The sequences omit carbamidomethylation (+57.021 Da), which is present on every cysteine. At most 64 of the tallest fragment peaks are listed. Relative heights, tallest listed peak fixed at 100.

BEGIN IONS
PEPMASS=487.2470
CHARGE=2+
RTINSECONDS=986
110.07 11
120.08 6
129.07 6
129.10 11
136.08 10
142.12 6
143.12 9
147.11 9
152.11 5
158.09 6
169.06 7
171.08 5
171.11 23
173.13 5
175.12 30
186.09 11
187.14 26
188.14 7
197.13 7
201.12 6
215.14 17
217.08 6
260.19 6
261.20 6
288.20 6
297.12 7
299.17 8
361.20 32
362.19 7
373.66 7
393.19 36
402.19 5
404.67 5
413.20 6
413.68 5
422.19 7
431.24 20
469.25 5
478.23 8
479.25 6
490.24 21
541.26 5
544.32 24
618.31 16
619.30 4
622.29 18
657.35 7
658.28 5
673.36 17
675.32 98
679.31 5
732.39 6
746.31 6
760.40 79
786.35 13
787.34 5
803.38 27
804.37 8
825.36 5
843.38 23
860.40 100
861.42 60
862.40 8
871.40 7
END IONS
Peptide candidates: {"LGQGQEWR": "confident"}
Modifications: none | Formula: C42H64N14O13 | Mass error: +1.8 ppm | Share of listed intensity explained: 45% | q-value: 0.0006 | Protein's organism: Mus musculus | Order taken from the database: G4-Q5
Matched peaks:
- y7, 860.40
- y5, 675.32
- y6-H2O 2+, 393.19
- y2, 361.20
- y1, 175.12
- y6, 803.38
- b2, 171.11
- y7-NH3, 843.38
- y3, 490.24
- y6-NH3, 786.35
- internal GQ, 186.09
- a2, 143.12
- b3, 299.17
- y7-NH3 2+, 422.19
- y1-NH3, 158.09

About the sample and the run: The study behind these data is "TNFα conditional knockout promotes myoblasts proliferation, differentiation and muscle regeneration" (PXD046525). The sample material stems from Mus musculus. The sample: material: primary myoblasts; genotype: floxed control (Tnf flox); time: 2 days differentiation; extract: cytoplasmic protein fraction. Proteolysis was carried out with trypsin. The peptide ions were fragmented by HCD; the mass spectrometer was Orbitrap Exploris 480.